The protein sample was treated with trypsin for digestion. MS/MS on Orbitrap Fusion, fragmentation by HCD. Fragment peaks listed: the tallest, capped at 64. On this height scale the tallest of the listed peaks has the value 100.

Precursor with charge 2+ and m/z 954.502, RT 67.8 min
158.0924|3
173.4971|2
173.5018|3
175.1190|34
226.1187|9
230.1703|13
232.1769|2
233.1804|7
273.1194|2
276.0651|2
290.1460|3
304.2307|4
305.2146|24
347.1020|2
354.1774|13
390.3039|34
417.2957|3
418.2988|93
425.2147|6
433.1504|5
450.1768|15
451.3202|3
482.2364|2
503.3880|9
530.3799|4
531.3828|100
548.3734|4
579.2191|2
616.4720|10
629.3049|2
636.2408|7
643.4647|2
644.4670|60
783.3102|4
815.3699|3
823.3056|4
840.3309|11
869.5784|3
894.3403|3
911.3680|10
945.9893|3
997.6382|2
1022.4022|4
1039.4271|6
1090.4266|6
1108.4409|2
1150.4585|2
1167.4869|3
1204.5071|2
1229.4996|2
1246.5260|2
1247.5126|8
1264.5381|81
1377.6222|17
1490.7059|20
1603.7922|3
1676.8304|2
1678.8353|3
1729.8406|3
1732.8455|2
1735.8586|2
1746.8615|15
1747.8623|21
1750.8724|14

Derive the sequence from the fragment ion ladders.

The precursor m/z of 954.502 at charge 2+ translates to a neutral mass of 1906.989 Da.

Reading from the C-terminal end, the y series starts at water plus a proton (19.018):
y1 175.1190: +156.1012 = R
y2 290.1460: +115.0270 = D
y3 450.1768: +160.0308 = C(+57.02)
y4 579.2191: +129.0423 = E
y5 636.2408: +57.0217 = G
y6 783.3102: +147.0694 = F
y7 840.3309: +57.0207 = G
y8 911.3680: +71.0371 = A
y9 1039.4271: +128.0591 = Q
y10 1167.4869: +128.0598 = Q
y11 1264.5381: +97.0512 = P
y12 1377.6222: +113.0841 = L/I
y13 1490.7059: +113.0837 = L/I
What remains between the final y ion and the whole peptide (MH+)? 417.29 = L/I with the terminal +304.21

b ladder from the N-terminus, baseline proton = 1.007:
b1 418.2988: +417.2915 = L/I with the terminal +304.21
b2 531.3828: +113.0840 = L/I
b3 644.4670: +113.0842 = L/I
b5 869.5784: +225.1114 = a gap (could be P + Q, in either order)
b6 997.6382: +128.0598 = Q

The match is (tmtpro)-LLLPQQAGFGEC(cam)DR (calculated mass 1906.990 Da). The mass differences alone cannot distinguish L from I.

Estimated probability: 0.99
What each peak is: 158.0924: y1-NH3, 175.1190: y1, 226.1187: int(PQ), 273.1194: y2-NH3, 276.0651: int(C(cam)D), 290.1460: y2, 305.2146: cleaved tag, 347.1020: int(GEC(cam)), 354.1774: int(PQQ), 390.3039: a1, 418.2988: b1, 425.2147: int(PQQA), 433.1504: y3-NH3, 450.1768: y3, 482.2364: int(PQQAG), 503.3880: a2, 531.3828: b2, 579.2191: y4, 616.4720: a3, 629.3049: int(PQQAGF), 636.2408: y5, 644.4670: b3, 783.3102: y6, 823.3056: y7-NH3, 840.3309: y7, 869.5784: b5, 894.3403: y8-NH3, 911.3680: y8, 945.9893: precursor-NH3^2, 997.6382: b6, 1022.4022: y9-NH3, 1039.4271: y9, 1150.4585: y10-NH3, 1167.4869: y10, 1246.5260: y11-H2O, 1247.5126: y11-NH3, 1264.5381: y11, 1377.6222: y12, 1490.7059: y13